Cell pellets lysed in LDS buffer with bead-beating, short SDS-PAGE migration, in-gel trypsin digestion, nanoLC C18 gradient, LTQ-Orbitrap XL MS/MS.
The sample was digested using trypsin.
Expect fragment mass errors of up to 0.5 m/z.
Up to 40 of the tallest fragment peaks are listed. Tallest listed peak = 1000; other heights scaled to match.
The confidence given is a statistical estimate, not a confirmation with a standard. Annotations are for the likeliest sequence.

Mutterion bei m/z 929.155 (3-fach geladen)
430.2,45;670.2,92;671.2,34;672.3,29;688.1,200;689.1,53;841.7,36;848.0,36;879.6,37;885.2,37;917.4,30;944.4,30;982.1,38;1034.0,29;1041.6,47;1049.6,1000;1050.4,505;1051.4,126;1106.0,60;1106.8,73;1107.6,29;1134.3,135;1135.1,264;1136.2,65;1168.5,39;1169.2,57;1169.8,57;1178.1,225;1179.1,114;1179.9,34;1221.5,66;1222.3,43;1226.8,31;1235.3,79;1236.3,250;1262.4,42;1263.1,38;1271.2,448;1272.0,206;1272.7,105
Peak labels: 670.2 b7-H2O, 671.2 b7-H2O isotope, 688.1 b7, 689.1 b7 isotope, 848.0 y27^3+, 1049.6 y22^2+, 1135.1 y24^2+, 1169.2 y25-H2O^2+, 1178.1 y25^2+, 1271.2 y27^2+
Proposed peptide: MLADSGLPIIAADTMAEAAEKVVAAAAGK - 90%
Formula: C120H205N31O40S2
Calculated mass: 2784.4402 Da
Bond coverage: 4 of 28
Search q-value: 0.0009
Order not fixed by the main ion series: M1-L2, A3-D4, G6-L7, P8-K29